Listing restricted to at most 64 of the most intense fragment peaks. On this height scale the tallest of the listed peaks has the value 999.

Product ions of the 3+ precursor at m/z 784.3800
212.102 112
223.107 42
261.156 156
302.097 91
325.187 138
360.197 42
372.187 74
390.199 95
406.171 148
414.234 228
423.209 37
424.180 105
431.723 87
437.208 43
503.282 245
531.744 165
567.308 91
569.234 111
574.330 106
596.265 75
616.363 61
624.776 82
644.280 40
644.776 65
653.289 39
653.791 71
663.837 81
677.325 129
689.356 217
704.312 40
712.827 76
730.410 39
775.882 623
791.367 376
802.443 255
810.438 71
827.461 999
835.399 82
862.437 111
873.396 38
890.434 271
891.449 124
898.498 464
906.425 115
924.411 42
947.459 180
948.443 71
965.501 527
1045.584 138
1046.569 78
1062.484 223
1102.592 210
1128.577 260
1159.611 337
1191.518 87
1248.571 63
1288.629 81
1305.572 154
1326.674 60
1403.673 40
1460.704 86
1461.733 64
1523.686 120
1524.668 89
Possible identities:
1. [Acetyl]-YGKDATNVGDEGGFAPNILENK, 99%
Mods: acetylation on the N-terminus; Monoisotopic mass: 2350.1077 Da; Matched intensity: 38%; Bonds covered: 11 of 21; Source protein: Alpha-enolase (ENO1, P06733); Position in protein: 200-221; Species: Homo sapiens
Peak annotations: 261.156 [y2], 390.199 [y3], 503.282 [y4], 616.363 [y5], 730.410 [y6], 827.461 [y7], 414.234 [y7^2+], 898.498 [y8], 1102.592 [y10], 1159.611 [y11], 1403.673 [y13], 1460.704 [y14], 948.443 [b9], 1524.668 [b15], 372.187 [y3-H2O], 810.438 [y7-NH3], 437.208 [b8-H2O^2+], 644.776 [b13-H2O^2+], 302.097 [int GDE], 325.187 [int PNI]

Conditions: The analysed material came from Homo sapiens. The study asks which proteins released by acute myeloid leukemia blasts, as soluble secretome or in extracellular vesicles such as exosomes, might mediate apoptosis resistance in the bone marrow microenvironment. This part holds Q Exactive runs of AML exosome preparations. Conditions of this sample: material: exosomes (extracellular vesicles) from AML blasts; clinical group: acute myeloid leukemia; method: LC-MS/MS, Q Exactive. The protease here was trypsin. Fragmentation was carried out by HCD.